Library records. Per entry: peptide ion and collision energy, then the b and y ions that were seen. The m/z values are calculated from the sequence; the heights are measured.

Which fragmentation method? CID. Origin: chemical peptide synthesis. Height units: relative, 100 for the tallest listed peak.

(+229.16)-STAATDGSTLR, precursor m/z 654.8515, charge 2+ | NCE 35
MZ:288.203, int:2, ann:y2
MZ:317.202, int:5, ann:b1
MZ:418.250, int:5, ann:b2
MZ:489.287, int:10, ann:b3
MZ:533.304, int:100, ann:y5
MZ:560.324, int:11, ann:b4
MZ:648.331, int:2, ann:y6
MZ:661.372, int:4, ann:b5
MZ:749.379, int:4, ann:y7
MZ:776.399, int:83, ann:b6
MZ:820.416, int:8, ann:y8
MZ:833.420, int:5, ann:b7
MZ:891.453, int:7, ann:y9
MZ:920.452, int:5, ann:b8
MZ:992.501, int:8, ann:y10
MZ:1021.500, int:5, ann:b9
MZ:1134.584, int:5, ann:b10

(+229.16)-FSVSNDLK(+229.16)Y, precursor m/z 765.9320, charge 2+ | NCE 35
MZ:377.239, int:15, ann:b1
MZ:464.271, int:21, ann:b2
MZ:539.339, int:16, ann:y2
MZ:563.339, int:15, ann:b3
MZ:650.371, int:11, ann:b4
MZ:652.423, int:100, ann:y3
MZ:675.395, int:69, ann:b8(2+)
MZ:879.441, int:97, ann:b6
MZ:881.493, int:12, ann:y5
MZ:968.525, int:33, ann:y6
MZ:992.525, int:10, ann:b7
MZ:1067.593, int:12, ann:y7
MZ:1154.625, int:30, ann:y8

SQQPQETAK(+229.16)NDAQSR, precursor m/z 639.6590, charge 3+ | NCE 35
MZ:216.098, int:4, ann:b2
MZ:344.156, int:5, ann:b3
MZ:461.247, int:2, ann:y4
MZ:524.291, int:3, ann:y7(2+)
MZ:559.809, int:5, ann:y8(2+)
MZ:576.274, int:1, ann:y5
MZ:610.333, int:7, ann:y9(2+)
MZ:614.330, int:1, ann:b9(2+)
MZ:674.855, int:3, ann:y10(2+)
MZ:690.317, int:2, ann:y6
MZ:728.865, int:2, ann:b11(2+)
MZ:738.884, int:2, ann:y11(2+)
MZ:787.410, int:100, ann:y12(2+)
MZ:851.440, int:24, ann:y13(2+)

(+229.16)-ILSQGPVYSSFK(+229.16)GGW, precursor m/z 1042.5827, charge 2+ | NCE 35
MZ:343.254, int:35, ann:b1
MZ:456.338, int:44, ann:b2
MZ:543.370, int:31, ann:b3
MZ:580.801, int:1, ann:y8(2+)
MZ:630.335, int:1, ann:y9(2+)
MZ:671.429, int:48, ann:b4
MZ:676.398, int:21, ann:y4
MZ:678.861, int:1, ann:y10(2+)
MZ:707.372, int:2, ann:y11(2+)
MZ:728.450, int:41, ann:b5
MZ:771.401, int:2, ann:y12(2+)
MZ:814.917, int:12, ann:y13(2+)
MZ:823.466, int:18, ann:y5
MZ:825.503, int:6, ann:b6
MZ:871.459, int:4, ann:y14(2+)
MZ:883.516, int:48, ann:b12(2+)
MZ:910.498, int:30, ann:y6
MZ:912.027, int:34, ann:b13(2+)
MZ:924.572, int:37, ann:b7
MZ:940.538, int:54, ann:b14(2+)
MZ:997.530, int:57, ann:y7
MZ:1087.635, int:31, ann:b8
MZ:1160.594, int:46, ann:y8
MZ:1174.667, int:15, ann:b9
MZ:1259.662, int:5, ann:y9
MZ:1261.699, int:8, ann:b10
MZ:1356.715, int:60, ann:y10
MZ:1408.767, int:8, ann:b11
MZ:1413.736, int:100, ann:y11
MZ:1541.795, int:20, ann:y12
MZ:1628.827, int:49, ann:y13
MZ:1741.911, int:38, ann:y14

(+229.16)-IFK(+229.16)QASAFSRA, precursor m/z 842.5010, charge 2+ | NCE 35
MZ:333.188, int:4, ann:y3
MZ:343.254, int:23, ann:b1
MZ:480.257, int:9, ann:y4
MZ:490.323, int:11, ann:b2
MZ:523.842, int:11, ann:b5(2+)
MZ:551.294, int:10, ann:y5
MZ:567.358, int:26, ann:b6(2+)
MZ:597.843, int:9, ann:y9(2+)
MZ:602.876, int:34, ann:b7(2+)
MZ:638.326, int:22, ann:y6
MZ:671.377, int:43, ann:y10(2+)
MZ:676.411, int:51, ann:b8(2+)
MZ:709.363, int:32, ann:y7
MZ:719.927, int:24, ann:b9(2+)
MZ:797.977, int:100, ann:b10(2+)
MZ:847.581, int:14, ann:b3
MZ:975.639, int:29, ann:b4
MZ:1046.676, int:25, ann:b5
MZ:1133.708, int:14, ann:b6
MZ:1194.679, int:25, ann:y9
MZ:1204.745, int:17, ann:b7
MZ:1341.748, int:57, ann:y10
MZ:1351.814, int:14, ann:b8
MZ:1438.846, int:12, ann:b9

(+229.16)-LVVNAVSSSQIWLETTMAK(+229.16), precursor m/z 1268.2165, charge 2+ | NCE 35
MZ:376.276, int:16, ann:y1
MZ:442.323, int:22, ann:b2
MZ:447.313, int:12, ann:y2
MZ:541.391, int:28, ann:b3
MZ:578.353, int:16, ann:y3
MZ:655.434, int:40, ann:b4
MZ:661.373, int:4, ann:y9(2+)
MZ:679.401, int:20, ann:y4
MZ:725.402, int:6, ann:y10(2+)
MZ:726.471, int:56, ann:b5
MZ:768.918, int:8, ann:y11(2+)
MZ:780.449, int:40, ann:y5
MZ:812.434, int:2, ann:y12(2+)
MZ:825.540, int:64, ann:b6
MZ:855.950, int:2, ann:y13(2+)
MZ:909.491, int:30, ann:y6
MZ:912.572, int:26, ann:b7
MZ:998.025, int:4, ann:y16(2+)
MZ:999.604, int:10, ann:b8
MZ:1022.575, int:46, ann:y7
MZ:1047.559, int:10, ann:y17(2+)
MZ:1086.636, int:10, ann:b9
MZ:1208.655, int:100, ann:y8
MZ:1214.694, int:44, ann:b10
MZ:1321.739, int:18, ann:y9
MZ:1327.778, int:34, ann:b11
MZ:1449.797, int:16, ann:y10
MZ:1513.858, int:16, ann:b12
MZ:1536.829, int:30, ann:y11
MZ:1623.861, int:22, ann:y12
MZ:1626.942, int:14, ann:b13
MZ:1710.893, int:56, ann:y13
MZ:1755.984, int:12, ann:b14
MZ:1809.962, int:20, ann:y14
MZ:1857.032, int:10, ann:b15
MZ:1880.999, int:12, ann:y15
MZ:1958.080, int:2, ann:b16
MZ:1995.042, int:30, ann:y16

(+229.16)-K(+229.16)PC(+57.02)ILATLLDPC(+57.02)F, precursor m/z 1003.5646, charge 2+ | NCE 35
MZ:326.117, int:2, ann:y2
MZ:423.170, int:11, ann:y3
MZ:538.197, int:2, ann:y4
MZ:571.362, int:12, ann:b6(2+)
MZ:587.428, int:9, ann:b1
MZ:621.886, int:10, ann:b7(2+)
MZ:651.281, int:1, ann:y5
MZ:678.428, int:12, ann:b8(2+)
MZ:684.481, int:10, ann:b2
MZ:734.970, int:12, ann:b9(2+)
MZ:764.365, int:2, ann:y6
MZ:792.483, int:100, ann:b10(2+)
MZ:841.010, int:3, ann:b11(2+)
MZ:844.512, int:1, ann:b3
MZ:865.412, int:10, ann:y7
MZ:921.025, int:3, ann:b12(2+)
MZ:936.450, int:2, ann:y8
MZ:957.596, int:2, ann:b4
MZ:1070.680, int:2, ann:b5
MZ:1141.717, int:3, ann:b6
MZ:1242.764, int:2, ann:b7
MZ:1355.849, int:2, ann:b8
MZ:1419.701, int:2, ann:y12
MZ:1468.933, int:3, ann:b9
MZ:1583.959, int:10, ann:b10

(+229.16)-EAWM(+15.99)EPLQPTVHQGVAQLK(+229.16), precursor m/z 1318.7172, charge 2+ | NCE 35
MZ:376.276, int:2, ann:y1
MZ:430.250, int:5, ann:b2
MZ:489.360, int:7, ann:y2
MZ:616.329, int:15, ann:b3
MZ:617.418, int:7, ann:y3
MZ:688.456, int:10, ann:y4
MZ:703.919, int:1, ann:y11(2+)
MZ:763.365, int:10, ann:b4
MZ:787.524, int:3, ann:y5
MZ:824.491, int:2, ann:y13(2+)
MZ:832.919, int:1, ann:b12(2+)
MZ:844.545, int:16, ann:y6
MZ:873.017, int:8, ann:y14(2+)
MZ:892.407, int:29, ann:b5
MZ:896.948, int:3, ann:b13(2+)
MZ:925.459, int:6, ann:b14(2+)
MZ:937.539, int:2, ann:y15(2+)
MZ:972.604, int:20, ann:y7
MZ:974.993, int:3, ann:b15(2+)
MZ:989.460, int:7, ann:b6
MZ:1011.056, int:8, ann:y16(2+)
MZ:1074.541, int:12, ann:b17(2+)
MZ:1102.544, int:12, ann:b7
MZ:1104.096, int:10, ann:y17(2+)
MZ:1109.663, int:45, ann:y8
MZ:1131.083, int:13, ann:b18(2+)
MZ:1139.614, int:14, ann:y18(2+)
MZ:1208.731, int:17, ann:y9
MZ:1230.603, int:67, ann:b8
MZ:1406.832, int:100, ann:y11
MZ:1428.703, int:4, ann:b10
MZ:1527.771, int:13, ann:b11
MZ:1534.890, int:6, ann:y12
MZ:1647.974, int:4, ann:y13
MZ:1664.830, int:11, ann:b12
MZ:1745.027, int:57, ann:y14
MZ:1792.889, int:7, ann:b13
MZ:1849.910, int:1, ann:b14
MZ:1874.070, int:7, ann:y15
MZ:1948.979, int:6, ann:b15

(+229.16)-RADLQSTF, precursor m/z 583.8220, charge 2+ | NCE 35
MZ:166.086, int:1, ann:y1
MZ:267.134, int:8, ann:y2
MZ:343.213, int:7, ann:b4(2+)
MZ:354.166, int:2, ann:y3
MZ:386.271, int:7, ann:b1
MZ:407.243, int:30, ann:b5(2+)
MZ:450.759, int:29, ann:b6(2+)
MZ:457.308, int:7, ann:b2
MZ:482.225, int:3, ann:y4
MZ:501.283, int:100, ann:b7(2+)
MZ:572.335, int:44, ann:b3
MZ:595.309, int:3, ann:y5
MZ:685.419, int:10, ann:b4
MZ:813.478, int:20, ann:b5
MZ:900.510, int:8, ann:b6
MZ:1001.558, int:5, ann:b7

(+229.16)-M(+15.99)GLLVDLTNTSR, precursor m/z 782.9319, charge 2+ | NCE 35
MZ:346.190, int:2, ann:y6(2+)
MZ:363.199, int:1, ann:y3
MZ:377.206, int:6, ann:b1
MZ:434.227, int:2, ann:b2
MZ:477.242, int:4, ann:y4
MZ:547.311, int:9, ann:b3
MZ:578.289, int:5, ann:y5
MZ:660.395, int:9, ann:b4
MZ:691.373, int:100, ann:y6
MZ:759.464, int:10, ann:b5
MZ:806.400, int:11, ann:y7
MZ:874.491, int:53, ann:b6
MZ:905.469, int:11, ann:y8
MZ:987.575, int:5, ann:b7
MZ:1018.553, int:10, ann:y9
MZ:1088.622, int:3, ann:b8
MZ:1131.637, int:2, ann:y10
MZ:1188.658, int:11, ann:y11
MZ:1202.665, int:2, ann:b9
MZ:1390.745, int:2, ann:b11